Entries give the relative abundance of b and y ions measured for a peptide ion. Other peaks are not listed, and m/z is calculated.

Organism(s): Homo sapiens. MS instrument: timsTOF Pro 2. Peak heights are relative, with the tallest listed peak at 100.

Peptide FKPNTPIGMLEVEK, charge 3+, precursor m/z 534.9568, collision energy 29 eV
343.187	97	b6++
504.266	85	y4
508.278	99	y9++
588.314	70	b5
617.350	65	y5
748.391	45	y6
798.451	31	b7
805.412	100	y7
855.472	38	b8
918.496	52	y8
986.513	35	b9
1015.549	48	y9
1230.640	70	y11

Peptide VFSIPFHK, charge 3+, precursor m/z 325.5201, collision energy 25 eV
284.172	60	y2
334.176	24	b3
431.240	59	y3
528.293	100	y4
641.377	29	y5
728.409	23	y6

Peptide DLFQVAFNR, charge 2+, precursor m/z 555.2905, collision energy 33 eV
229.118	10	b2
289.162	17	y2
376.187	14	b3
436.230	26	y3
504.245	13	b4
507.267	89	y4
603.314	9	b5
606.336	100	y5
734.394	88	y6
881.463	38	y7

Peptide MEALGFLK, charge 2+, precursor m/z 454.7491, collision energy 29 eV
261.090	34	b2
332.127	50	b3
464.287	30	y4
577.371	100	y5
648.408	30	y6
777.451	63	y7

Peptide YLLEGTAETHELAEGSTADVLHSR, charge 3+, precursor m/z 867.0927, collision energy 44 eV
277.155	58	b2
390.239	35	b3
399.210	57	y3
449.741	65	y8++
512.294	25	y4
519.281	27	b4
521.767	48	y10++
586.289	99	y11++
611.362	37	y5
621.807	37	y12++
622.793	33	b11++
677.350	49	b6
714.854	4	b13++
726.389	49	y6
748.388	21	b7
779.375	19	b14++
797.426	34	y7
807.886	41	b15++
811.400	45	y15++
861.924	29	y16++
898.474	28	y8
926.445	51	y17++
961.964	31	y18++
978.478	34	b9
985.506	15	y9
1040.998	74	y20++
1042.528	27	y10
1105.520	99	y21++
1115.537	28	b10
1162.062	100	y22++
1171.570	40	y11
1218.604	34	y23++
1242.607	22	y12
1244.579	19	b11
1355.691	21	y13
1357.663	26	b12
1557.743	18	b14

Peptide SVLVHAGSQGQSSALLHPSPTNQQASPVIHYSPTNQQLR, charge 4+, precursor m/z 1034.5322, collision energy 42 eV
268.663	8	b5++
536.319	65	b5
544.320	8	y4
607.356	74	b6
776.915	100	y13++
836.942	66	b17++
855.950	8	y15++
856.464	77	y7
943.496	11	y8
1085.056	79	b22++
1535.818	21	b16

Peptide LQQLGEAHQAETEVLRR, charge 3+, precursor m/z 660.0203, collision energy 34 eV
242.150	42	b2
370.208	39	b3
483.293	42	b4
619.834	20	y10++
655.352	63	y11++
669.357	51	b6
719.873	44	y12++
740.394	66	b7
748.384	100	y13++
767.878	6	b14++
773.463	32	y6
804.926	76	y14++
868.956	44	y15++
902.505	38	y7
932.985	71	y16++
1101.601	25	y9

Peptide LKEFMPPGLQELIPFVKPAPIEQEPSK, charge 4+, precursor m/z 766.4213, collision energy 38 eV
331.198	39	y3
373.699	49	b6++
460.240	26	y4
507.278	28	b9++
518.297	38	b4
548.288	45	y10++
571.307	63	b10++
588.299	4	y5
612.335	100	y11++
635.829	55	b11++
649.338	47	b5
661.869	43	y12++
692.371	64	b12++
717.341	34	y6
735.404	51	y13++
746.391	35	b6
748.913	46	b13++
783.930	93	y14++
830.425	27	y7
840.472	25	y15++
843.443	11	b7
897.014	40	y16++
900.465	37	b8
920.508	33	b16++
927.478	66	y8
961.535	63	y17++
998.515	39	y9
1013.549	39	b9
1025.565	30	y18++
1095.568	36	y10
1141.607	18	b10
1159.144	32	y21++
1223.663	27	y11
1270.650	23	b11
1383.734	26	b12
1496.818	51	b13
1593.871	9	b14

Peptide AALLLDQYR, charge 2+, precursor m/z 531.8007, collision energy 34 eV
338.182	31	y2
466.241	12	y3
581.268	100	y4
694.352	31	y5
807.436	17	y6
888.483	18	b8

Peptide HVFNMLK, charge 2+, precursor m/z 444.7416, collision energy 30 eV
384.203	70	b3
391.237	100	y3
498.246	59	b4
629.286	65	b5
652.349	58	y5
742.370	18	b6
751.417	20	y6

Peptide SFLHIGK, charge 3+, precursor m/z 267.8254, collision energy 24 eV
204.134	100	y2
227.642	96	y4++
317.218	61	y3
454.277	68	y4
567.361	67	y5

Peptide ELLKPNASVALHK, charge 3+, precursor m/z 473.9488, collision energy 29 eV
284.172	43	y2
327.700	96	y6++
397.256	48	y3
468.293	77	y4
468.767	94	y9++
532.814	59	y10++
567.361	71	y5
645.898	100	y12++
654.393	100	y6
695.409	68	b6
725.430	69	y7
766.446	34	b7
839.473	96	y8
853.478	47	b8
936.526	82	y9

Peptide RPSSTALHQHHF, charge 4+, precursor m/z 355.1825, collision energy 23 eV
303.145	51	y2
341.193	68	b3
353.164	71	y5++
409.706	100	y6++
428.225	53	b4
445.225	77	y7++
568.263	37	y4
705.322	56	y5
818.406	35	y6